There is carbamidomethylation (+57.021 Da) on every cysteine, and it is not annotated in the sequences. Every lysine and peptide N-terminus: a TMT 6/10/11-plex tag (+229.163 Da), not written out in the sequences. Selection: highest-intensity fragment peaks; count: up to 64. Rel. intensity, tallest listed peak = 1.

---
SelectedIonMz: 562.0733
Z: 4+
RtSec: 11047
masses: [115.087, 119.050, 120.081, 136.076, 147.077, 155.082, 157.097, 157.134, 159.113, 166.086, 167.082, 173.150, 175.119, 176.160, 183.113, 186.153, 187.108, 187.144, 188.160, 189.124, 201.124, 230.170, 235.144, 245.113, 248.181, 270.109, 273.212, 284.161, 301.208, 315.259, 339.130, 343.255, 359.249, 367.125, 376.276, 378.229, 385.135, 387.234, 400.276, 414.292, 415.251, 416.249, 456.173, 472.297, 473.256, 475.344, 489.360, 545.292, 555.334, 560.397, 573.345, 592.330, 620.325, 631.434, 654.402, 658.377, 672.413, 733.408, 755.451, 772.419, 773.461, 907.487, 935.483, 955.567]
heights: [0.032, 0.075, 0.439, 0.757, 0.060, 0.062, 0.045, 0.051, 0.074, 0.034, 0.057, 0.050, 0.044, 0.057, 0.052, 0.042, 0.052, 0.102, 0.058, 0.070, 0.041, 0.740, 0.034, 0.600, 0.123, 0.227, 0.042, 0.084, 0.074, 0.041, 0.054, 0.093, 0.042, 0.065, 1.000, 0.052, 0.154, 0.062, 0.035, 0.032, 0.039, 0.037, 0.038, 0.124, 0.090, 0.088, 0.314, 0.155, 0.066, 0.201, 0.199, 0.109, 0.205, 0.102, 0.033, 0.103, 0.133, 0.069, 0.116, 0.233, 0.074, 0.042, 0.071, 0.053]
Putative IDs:
  IETVTISVSPGDDAAALK (99%)
PTMs: only the fixed ones
Theoretical neutral mass: 2244.2619 Da
Precursor mass error: +1.0 ppm
Source protein: Ubiquitin-like domain-containing protein (EHUX00137_LOCUS47027, A0A7S3TZN7)
Protein positions: 86-103
Order not fixed by the main ion series: I6-A14
Matched peaks:
230.170 intact tag
270.109 internal-PGD
284.161 internal-VSP
315.259 a1
343.255 b1
359.249 y1-NH3
376.276 y1
385.135 internal-PGDD
456.173 internal-PGDDA
472.297 b2
489.360 y2
555.334 b3-H2O
560.397 y3
573.345 b3
631.434 y4
654.402 b4-H2O
672.413 b4
755.451 b5-H2O
773.461 b5
955.567 b7-H2O

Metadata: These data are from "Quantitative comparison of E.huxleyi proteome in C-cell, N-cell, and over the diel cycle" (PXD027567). Derived from Emiliania huxleyi. Digested with trypsin. Fragmentation by HCD; spectra measured on Q Exactive HF.